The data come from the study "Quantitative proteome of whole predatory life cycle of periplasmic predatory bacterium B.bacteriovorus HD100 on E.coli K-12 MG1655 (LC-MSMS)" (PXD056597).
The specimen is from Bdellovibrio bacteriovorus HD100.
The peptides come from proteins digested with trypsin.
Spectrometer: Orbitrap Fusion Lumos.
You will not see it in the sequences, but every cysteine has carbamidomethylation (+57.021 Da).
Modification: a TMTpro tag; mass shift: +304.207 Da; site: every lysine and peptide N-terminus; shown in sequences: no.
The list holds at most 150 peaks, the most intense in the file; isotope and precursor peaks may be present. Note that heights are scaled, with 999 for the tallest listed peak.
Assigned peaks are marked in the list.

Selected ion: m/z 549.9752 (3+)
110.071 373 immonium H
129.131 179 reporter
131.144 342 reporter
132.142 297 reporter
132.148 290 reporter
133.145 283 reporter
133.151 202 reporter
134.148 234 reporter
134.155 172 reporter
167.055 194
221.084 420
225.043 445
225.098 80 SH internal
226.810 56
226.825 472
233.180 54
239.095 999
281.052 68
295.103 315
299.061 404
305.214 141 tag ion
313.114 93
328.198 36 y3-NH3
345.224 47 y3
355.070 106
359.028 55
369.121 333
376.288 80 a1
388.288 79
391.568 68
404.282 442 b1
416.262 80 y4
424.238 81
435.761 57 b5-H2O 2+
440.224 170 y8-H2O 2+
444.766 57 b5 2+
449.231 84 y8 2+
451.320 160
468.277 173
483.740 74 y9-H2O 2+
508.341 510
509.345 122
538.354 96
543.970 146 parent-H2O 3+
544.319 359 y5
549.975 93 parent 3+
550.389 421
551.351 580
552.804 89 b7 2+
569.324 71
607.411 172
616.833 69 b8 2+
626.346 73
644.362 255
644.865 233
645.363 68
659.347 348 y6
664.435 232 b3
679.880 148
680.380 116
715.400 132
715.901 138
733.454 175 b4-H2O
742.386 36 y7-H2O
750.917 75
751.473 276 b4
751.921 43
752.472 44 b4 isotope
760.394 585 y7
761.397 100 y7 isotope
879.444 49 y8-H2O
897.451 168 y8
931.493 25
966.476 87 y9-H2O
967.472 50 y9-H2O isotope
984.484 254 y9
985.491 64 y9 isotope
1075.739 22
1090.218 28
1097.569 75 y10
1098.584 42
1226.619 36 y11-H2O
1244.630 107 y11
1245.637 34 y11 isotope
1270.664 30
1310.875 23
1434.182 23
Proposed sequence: VFISHTDQAAVR
Estimated probability: 99%
Lower-ranked matches: none
Chemical formula: C67[13C]7H119N19[15N]2O21
Precursor mass error: -1.7 ppm
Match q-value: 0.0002
Species: Bdellovibrio bacteriovorus
Order not shown by the fragments: A10-R12